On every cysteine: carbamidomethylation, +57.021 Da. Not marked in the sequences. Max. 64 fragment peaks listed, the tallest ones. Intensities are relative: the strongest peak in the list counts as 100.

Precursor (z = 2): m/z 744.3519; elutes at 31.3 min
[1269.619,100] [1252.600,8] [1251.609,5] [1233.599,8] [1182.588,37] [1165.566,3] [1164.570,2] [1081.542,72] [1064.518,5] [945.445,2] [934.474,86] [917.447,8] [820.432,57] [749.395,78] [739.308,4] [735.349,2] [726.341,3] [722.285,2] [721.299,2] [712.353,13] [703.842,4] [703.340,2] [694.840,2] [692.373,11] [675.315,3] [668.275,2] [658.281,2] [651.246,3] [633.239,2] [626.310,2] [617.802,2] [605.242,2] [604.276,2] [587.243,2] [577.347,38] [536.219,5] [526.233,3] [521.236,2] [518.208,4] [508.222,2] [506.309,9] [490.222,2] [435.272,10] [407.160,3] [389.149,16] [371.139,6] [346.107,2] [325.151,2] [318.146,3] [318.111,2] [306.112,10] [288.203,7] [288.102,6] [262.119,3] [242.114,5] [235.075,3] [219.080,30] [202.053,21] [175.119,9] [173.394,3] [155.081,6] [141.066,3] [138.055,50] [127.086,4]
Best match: AM[+15.9949]STFNAGDAAFLR
P(correct): 0.99
PTMs: oxidation on M2
Formula: C64H98N18O21S
Calculated monoisotopic mass: 1486.6875 Da
Mass error: +1.2 ppm
Matched intensity: 83%
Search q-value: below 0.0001
From protein: Putative ABC transporter-binding protein (FEAC_27220, A0A0D8FQH5)
Protein positions: 274-287
Specificity: one end was not made by the enzyme
Order taken from the database: A1-M2
Ions assigned: {"155.081": "b2-CH4SO", "175.119": "y1", "219.080": "b2", "235.075": "internal-M[+15.9949]S", "242.114": "b3-CH4SO", "262.119": "internal-FN", "288.102": "b3-H2O", "288.203": "y2", "306.112": "b3", "389.149": "b4-H2O", "407.160": "b4", "435.272": "y3", "506.309": "y4", "536.219": "b5-H2O", "577.347": "y5", "604.276": "b6-CH4SO", "626.310": "y12-H2O^2+", "651.246": "b6-NH3", "668.275": "b6", "675.315": "b7-CH4SO", "692.373": "y6", "712.353": "prec-CH4SO^2+", "721.299": "b7-H2O", "722.285": "b7-NH3", "735.349": "prec-H2O^2+", "739.308": "b7", "749.395": "y7", "820.432": "y8", "917.447": "y9-NH3", "934.474": "y9", "1064.518": "y10-NH3", "1081.542": "y10", "1164.570": "y11-H2O", "1165.566": "y11-NH3", "1182.588": "y11", "1251.609": "y12-H2O", "1252.600": "y12-NH3", "1269.619": "y12"}

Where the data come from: Organism: Ferrimicrobium acidiphilum DSM 19497. The protease used was trypsin. Instrument: Orbitrap Fusion, HCD.